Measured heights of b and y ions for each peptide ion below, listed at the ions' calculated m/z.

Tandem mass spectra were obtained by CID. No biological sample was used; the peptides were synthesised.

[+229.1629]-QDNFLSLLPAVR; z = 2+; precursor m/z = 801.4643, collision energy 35
mz:345.224 ab:100 "y_3"
mz:358.229 ab:1700 "b_1"
mz:442.277 ab:3701 "y_4"
mz:473.256 ab:7900 "b_2"
mz:555.361 ab:1801 "y_5"
mz:587.299 ab:1700 "b_3"
mz:668.445 ab:1000 "y_6"
mz:734.367 ab:2600 "b_4"
mz:755.477 ab:3000 "y_7"
mz:847.451 ab:2300 "b_5"
mz:868.561 ab:2200 "y_8"
mz:934.483 ab:2000 "b_6"
mz:1015.630 ab:1600 "y_9"
mz:1047.567 ab:3601 "b_7"
mz:1129.673 ab:10000 "y_10"
mz:1160.651 ab:8398 "b_8"
mz:1244.700 ab:3101 "y_11"
mz:1328.741 ab:700 "b_10"
mz:1427.810 ab:1700 "b_11"

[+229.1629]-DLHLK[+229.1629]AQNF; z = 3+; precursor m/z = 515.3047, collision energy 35
mz:166.086 ab:500 "y_1"
mz:280.129 ab:1500 "y_2"
mz:298.174 ab:4502 "b_3^2"
mz:345.197 ab:5501 "b_1"
mz:354.716 ab:1500 "b_4^2"
mz:408.188 ab:500 "y_3"
mz:458.281 ab:2001 "b_2"
mz:475.287 ab:1000 "y_6^2"
mz:479.225 ab:1000 "y_4"
mz:533.345 ab:10000 "b_5^2"
mz:543.817 ab:1000 "y_7^2"
mz:568.863 ab:9005 "b_6^2"
mz:595.340 ab:4002 "b_3"
mz:600.359 ab:5501 "y_8^2"
mz:632.893 ab:5501 "b_7^2"
mz:689.914 ab:1000 "b_8^2"
mz:836.483 ab:1500 "y_5"
mz:949.567 ab:1000 "y_6"

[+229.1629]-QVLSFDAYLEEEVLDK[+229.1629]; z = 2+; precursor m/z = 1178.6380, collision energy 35
mz:358.229 ab:1300 "b_1"
mz:376.276 ab:3601 "y_1"
mz:457.297 ab:2400 "b_2"
mz:491.303 ab:1100 "y_2"
mz:570.381 ab:2700 "b_3"
mz:604.387 ab:1500 "y_3"
mz:657.413 ab:1899 "b_4"
mz:703.455 ab:1300 "y_4"
mz:776.901 ab:500 "y_11^2"
mz:804.482 ab:900 "b_5"
mz:832.498 ab:1300 "y_5"
mz:919.509 ab:10000 "b_6"
mz:961.540 ab:1899 "y_6"
mz:990.546 ab:3401 "b_7"
mz:1000.027 ab:100 "y_15^2"
mz:1090.583 ab:2400 "y_7"
mz:1153.609 ab:2700 "b_8"
mz:1203.667 ab:2300 "y_8"
mz:1266.693 ab:2100 "b_9"
mz:1366.730 ab:2100 "y_9"
mz:1395.736 ab:1801 "b_10"
mz:1437.767 ab:6699 "y_10"
mz:1524.778 ab:1200 "b_11"
mz:1552.794 ab:1801 "y_11"
mz:1653.821 ab:1500 "b_12"
mz:1699.863 ab:1300 "y_12"
mz:1752.889 ab:1200 "b_13"
mz:1786.895 ab:2400 "y_13"
mz:1865.973 ab:700 "b_14"
mz:1899.979 ab:1400 "y_14"
mz:1981.000 ab:2700 "b_15"
mz:1999.047 ab:1100 "y_15"

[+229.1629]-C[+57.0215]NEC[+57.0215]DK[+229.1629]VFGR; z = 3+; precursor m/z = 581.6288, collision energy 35
mz:175.119 ab:300 "y_1"
mz:232.140 ab:200 "y_2"
mz:379.209 ab:500 "y_3"
mz:390.201 ab:400 "b_1"
mz:418.271 ab:10000 "y_5^2"
mz:475.785 ab:300 "y_6^2"
mz:478.277 ab:500 "y_4"
mz:504.244 ab:700 "b_2"
mz:555.800 ab:2000 "y_7^2"
mz:620.321 ab:400 "y_8^2"
mz:633.286 ab:4199 "b_3"
mz:677.343 ab:1000 "y_9^2"
mz:682.839 ab:2800 "b_7^2"
mz:756.373 ab:2100 "b_8^2"
mz:784.884 ab:3201 "b_9^2"
mz:793.317 ab:6899 "b_4"
mz:835.535 ab:300 "y_5"
mz:908.344 ab:3401 "b_5"

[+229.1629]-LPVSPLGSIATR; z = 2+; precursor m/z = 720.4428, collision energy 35
mz:302.674 ab:200 "y_6^2"
mz:343.254 ab:3101 "b_1"
mz:440.307 ab:100 "b_2"
mz:539.375 ab:400 "b_3"
mz:549.319 ab:100 "y_11^2"
mz:604.341 ab:200 "y_6"
mz:626.407 ab:500 "b_4"
mz:814.478 ab:800 "y_8"
mz:836.544 ab:200 "b_6"
mz:893.566 ab:100 "b_7"
mz:901.510 ab:700 "y_9"
mz:980.598 ab:200 "b_8"
mz:1000.579 ab:200 "y_10"
mz:1093.682 ab:200 "b_9"
mz:1097.631 ab:10000 "y_11"
mz:1164.719 ab:200 "b_10"
mz:1265.767 ab:300 "b_11"

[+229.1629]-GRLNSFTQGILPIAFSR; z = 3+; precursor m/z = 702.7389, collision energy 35
mz:262.151 ab:100 "y_2"
mz:287.192 ab:200 "b_1"
mz:335.714 ab:200 "b_4^2"
mz:345.700 ab:600 "y_6^2"
mz:379.230 ab:200 "b_5^2"
mz:402.242 ab:200 "y_7^2"
mz:409.219 ab:300 "y_3"
mz:443.293 ab:400 "b_2"
mz:452.764 ab:500 "b_6^2"
mz:458.784 ab:200 "y_8^2"
mz:480.257 ab:1100 "y_4"
mz:487.295 ab:100 "y_9^2"
mz:503.288 ab:900 "b_7^2"
mz:551.324 ab:300 "y_10^2"
mz:556.377 ab:400 "b_3"
mz:567.317 ab:2600 "b_8^2"
mz:593.341 ab:900 "y_5"
mz:595.828 ab:10000 "b_9^2"
mz:601.848 ab:400 "y_11^2"
mz:652.370 ab:8101 "b_10^2"
mz:670.420 ab:1200 "b_4"
mz:675.382 ab:1500 "y_12^2"
mz:690.393 ab:7598 "y_6"
mz:708.912 ab:2500 "b_11^2"
mz:718.898 ab:400 "y_13^2"
mz:757.452 ab:700 "b_5"
mz:775.920 ab:200 "y_14^2"
mz:803.477 ab:3101 "y_7"
mz:813.980 ab:1300 "b_13^2"
mz:832.462 ab:300 "y_15^2"
mz:849.499 ab:2200 "b_14^2"
mz:904.520 ab:600 "b_6"
mz:910.513 ab:400 "y_16^2"
mz:916.561 ab:900 "y_8"
mz:923.033 ab:500 "b_15^2"
mz:966.549 ab:1899 "b_16^2"
mz:973.583 ab:2500 "y_9"
mz:1005.568 ab:400 "b_7"
mz:1101.641 ab:600 "y_10"
mz:1133.626 ab:200 "b_8"
mz:1190.648 ab:800 "b_9"
mz:1202.689 ab:400 "y_11"
mz:1303.732 ab:400 "b_10"
mz:1416.816 ab:500 "b_11"

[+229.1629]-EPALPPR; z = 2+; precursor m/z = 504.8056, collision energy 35
mz:175.119 ab:700 "y_1"
mz:272.172 ab:200 "y_2"
mz:325.703 ab:100 "y_6^2"
mz:359.213 ab:6201 "b_1"
mz:369.224 ab:1400 "y_3"
mz:456.266 ab:200 "b_2"
mz:482.309 ab:500 "y_4"
mz:527.303 ab:1500 "b_3"
mz:553.346 ab:200 "y_5"
mz:640.387 ab:6499 "b_4"
mz:650.398 ab:10000 "y_6"
mz:737.440 ab:500 "b_5"
mz:834.492 ab:200 "b_6"

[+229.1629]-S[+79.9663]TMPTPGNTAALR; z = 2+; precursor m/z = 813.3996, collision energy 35
mz:288.203 ab:100 "y_2"
mz:359.240 ab:300 "y_3"
mz:397.169 ab:700 "b_1"
mz:400.225 ab:4700 "y_8^2"
mz:430.277 ab:300 "y_4"
mz:498.216 ab:200 "b_2"
mz:499.275 ab:100 "y_10^2"
mz:531.325 ab:1899 "y_5"
mz:629.257 ab:2900 "b_3"
mz:645.368 ab:400 "y_6"
mz:702.389 ab:500 "y_7"
mz:799.442 ab:3601 "y_8"
mz:827.357 ab:500 "b_5"
mz:900.490 ab:300 "y_9"
mz:981.431 ab:400 "b_7"
mz:997.543 ab:10000 "y_10"
mz:1095.474 ab:300 "b_8"
mz:1128.583 ab:1500 "y_11"
mz:1229.631 ab:2000 "y_12"
mz:1338.596 ab:300 "b_11"
mz:1451.680 ab:500 "b_12"

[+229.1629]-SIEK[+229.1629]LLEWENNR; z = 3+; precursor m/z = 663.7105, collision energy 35
mz:289.162 ab:300 "y_2"
mz:317.202 ab:400 "b_1"
mz:403.205 ab:1801 "y_3"
mz:430.286 ab:300 "b_2"
mz:458.797 ab:1899 "b_4^2"
mz:515.339 ab:3101 "b_5^2"
mz:532.247 ab:500 "y_4"
mz:559.329 ab:1000 "b_3"
mz:571.881 ab:3501 "b_6^2"
mz:636.402 ab:10000 "b_7^2"
mz:715.901 ab:2000 "y_9^2"
mz:718.327 ab:3401 "y_5"
mz:729.442 ab:2300 "b_8^2"
mz:780.423 ab:1100 "y_10^2"
mz:793.963 ab:4900 "b_9^2"
mz:836.965 ab:1300 "y_11^2"
mz:847.369 ab:1400 "y_6"
mz:850.985 ab:1700 "b_10^2"
mz:908.006 ab:2600 "b_11^2"
mz:916.587 ab:6401 "b_4"
mz:960.453 ab:1000 "y_7"
mz:1073.537 ab:400 "y_8"
mz:1142.755 ab:100 "b_6"

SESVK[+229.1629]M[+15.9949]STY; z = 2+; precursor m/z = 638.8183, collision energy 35
mz:217.082 ab:500 "b_2"
mz:283.129 ab:900 "y_2"
mz:304.114 ab:400 "b_3"
mz:370.161 ab:500 "y_3"
mz:380.724 ab:200 "b_5^2"
mz:403.182 ab:300 "b_4"
mz:437.731 ab:200 "y_5^2"
mz:454.241 ab:700 "b_6^2"
mz:487.265 ab:600 "y_6^2"
mz:497.757 ab:1000 "b_7^2"
mz:517.196 ab:2500 "y_4"
mz:530.781 ab:10000 "y_7^2"
mz:548.281 ab:6899 "b_8^2"
mz:595.302 ab:600 "y_8^2"
mz:760.440 ab:3101 "b_5"
mz:874.454 ab:3301 "y_5"
mz:907.476 ab:2000 "b_6"
mz:973.523 ab:500 "y_6"
mz:994.508 ab:1600 "b_7"
mz:1060.555 ab:700 "y_7"

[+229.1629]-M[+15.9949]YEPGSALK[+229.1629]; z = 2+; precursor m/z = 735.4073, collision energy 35
mz:376.276 ab:1500 "y_1"
mz:377.206 ab:1100 "b_1"
mz:401.255 ab:200 "y_6^2"
mz:489.360 ab:800 "y_2"
mz:540.269 ab:800 "b_2"
mz:547.308 ab:200 "y_8^2"
mz:560.397 ab:700 "y_3"
mz:647.429 ab:500 "y_4"
mz:669.312 ab:4800 "b_3"
mz:766.364 ab:100 "b_4"
mz:801.503 ab:10000 "y_6"
mz:823.386 ab:200 "b_5"
mz:910.418 ab:200 "b_6"
mz:930.546 ab:1000 "y_7"
mz:981.455 ab:500 "b_7"
mz:1093.609 ab:1899 "y_8"
mz:1094.539 ab:1400 "b_8"

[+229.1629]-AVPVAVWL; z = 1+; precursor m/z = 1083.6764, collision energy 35
mz:400.276 ab:3501 "b_2"
mz:497.328 ab:200 "b_3"
mz:596.397 ab:2000 "b_4"
mz:667.434 ab:5801 "b_5"
mz:684.408 ab:1600 "y_6"
mz:766.502 ab:10000 "b_6"
mz:783.476 ab:400 "y_7"
mz:952.582 ab:5601 "b_7"

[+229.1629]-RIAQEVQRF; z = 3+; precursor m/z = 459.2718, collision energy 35
mz:166.086 ab:1333 "y_1"
mz:193.639 ab:1000 "b_1^2"
mz:225.627 ab:167 "y_3^2"
mz:250.181 ab:667 "b_2^2"
mz:275.161 ab:333 "y_4^2"
mz:285.700 ab:1500 "b_3^2"
mz:322.187 ab:1333 "y_2"
mz:339.682 ab:167 "y_5^2"
mz:349.729 ab:1666 "b_4^2"
mz:386.271 ab:6168 "b_1"
mz:403.711 ab:833 "y_6^2"
mz:414.250 ab:9829 "b_5^2"
mz:439.230 ab:10000 "y_7^2"
mz:463.785 ab:2500 "b_6^2"
mz:495.772 ab:167 "y_8^2"
mz:499.355 ab:167 "b_2"
mz:527.814 ab:7665 "b_7^2"
mz:549.314 ab:6497 "y_4"
mz:570.393 ab:1000 "b_3"
mz:605.865 ab:667 "b_8^2"
mz:678.357 ab:3165 "y_5"
mz:698.451 ab:167 "b_4"
mz:806.416 ab:833 "y_6"
mz:827.494 ab:333 "b_5"
mz:877.453 ab:333 "y_7"
mz:926.562 ab:333 "b_6"